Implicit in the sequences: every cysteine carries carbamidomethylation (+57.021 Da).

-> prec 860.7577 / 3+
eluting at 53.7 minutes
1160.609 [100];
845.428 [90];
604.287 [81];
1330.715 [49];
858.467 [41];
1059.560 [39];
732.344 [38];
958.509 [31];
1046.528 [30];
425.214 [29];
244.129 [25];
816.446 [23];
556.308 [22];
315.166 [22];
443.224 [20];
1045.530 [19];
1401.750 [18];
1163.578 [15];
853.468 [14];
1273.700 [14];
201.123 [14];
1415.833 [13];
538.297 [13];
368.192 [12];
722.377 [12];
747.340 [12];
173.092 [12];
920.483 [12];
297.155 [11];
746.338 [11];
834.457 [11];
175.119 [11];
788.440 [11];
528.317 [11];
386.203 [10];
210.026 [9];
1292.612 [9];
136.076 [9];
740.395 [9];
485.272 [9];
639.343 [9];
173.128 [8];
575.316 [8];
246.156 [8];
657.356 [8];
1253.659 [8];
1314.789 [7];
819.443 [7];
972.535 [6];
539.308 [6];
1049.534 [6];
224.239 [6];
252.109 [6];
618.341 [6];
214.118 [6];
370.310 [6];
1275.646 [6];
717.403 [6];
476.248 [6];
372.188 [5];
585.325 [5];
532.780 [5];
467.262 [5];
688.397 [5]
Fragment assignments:
175.119: y1
246.156: y2
476.248: y4
575.316: y5
688.397: y6
819.443: y7
920.483: y8
1049.534: y9
1163.578: y10
1292.612: y11
252.109: b2
618.341: b6
717.403: b7
788.440: b8
Suggested sequence: NHPVAVVAGPCSVENETMIVETAR (0.90)
PTMs: only the fixed ones
Elemental formula: C108H178N32O37S2
Calculated mass: 2579.2472 Da
Explained intensity: 11%
Protein: Carboxysome formation protein (ccmA, P72864)
Species: Synechocystis sp.

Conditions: The analysed material came from Synechocystis sp. PCC 6803 substr. GT-S. Conditions of this sample: treatment: BS3 chemical cross-linking. Proteins were cut into peptides with trypsin. Instrument: Q Exactive HF.